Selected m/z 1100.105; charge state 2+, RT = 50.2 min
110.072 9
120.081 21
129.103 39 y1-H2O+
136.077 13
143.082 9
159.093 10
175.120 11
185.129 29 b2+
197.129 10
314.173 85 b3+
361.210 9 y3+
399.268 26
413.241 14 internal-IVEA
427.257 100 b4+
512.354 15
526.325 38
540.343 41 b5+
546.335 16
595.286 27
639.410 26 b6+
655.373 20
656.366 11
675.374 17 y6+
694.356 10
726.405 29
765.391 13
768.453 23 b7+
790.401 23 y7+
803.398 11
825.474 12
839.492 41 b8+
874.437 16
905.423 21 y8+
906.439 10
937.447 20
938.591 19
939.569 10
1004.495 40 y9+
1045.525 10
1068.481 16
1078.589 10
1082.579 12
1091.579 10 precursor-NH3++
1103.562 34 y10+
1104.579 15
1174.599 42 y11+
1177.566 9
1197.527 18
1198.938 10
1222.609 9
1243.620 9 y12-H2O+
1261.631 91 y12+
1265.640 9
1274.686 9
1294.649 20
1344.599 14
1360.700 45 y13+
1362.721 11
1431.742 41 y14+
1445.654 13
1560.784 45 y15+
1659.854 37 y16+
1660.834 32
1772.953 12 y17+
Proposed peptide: LAEIIVEAVSAVVDDEGKVDK (confident, 99%)
Chemical formula: C96H163N23O35; Monoisotopic mass: 2198.1682 Da; Precursor neutral mass: 2198.195 Da

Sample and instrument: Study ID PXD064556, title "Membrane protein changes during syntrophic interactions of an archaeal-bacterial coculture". Species listed for the study: Nitratidesulfovibrio vulgaris str. Hildenborough and Methanococcus maripaludis S2. The study examines how membrane proteins change when the methanogenic archaeon Methanococcus maripaludis grows in syntrophic coculture with the bacterium Desulfovibrio vulgaris. Monocultures of each partner and cocultures were grown anaerobically in CCMA medium to stationary phase, in 5 biological replicates each, and analysed by label-free proteomics. Experimental condition: material: whole cells; medium: CCMA medium, anaerobic, 37 °C; time: stationary phase. The digest was prepared with trypsin. MS instrument: Orbitrap Exploris 480 | fragmentation: HCD.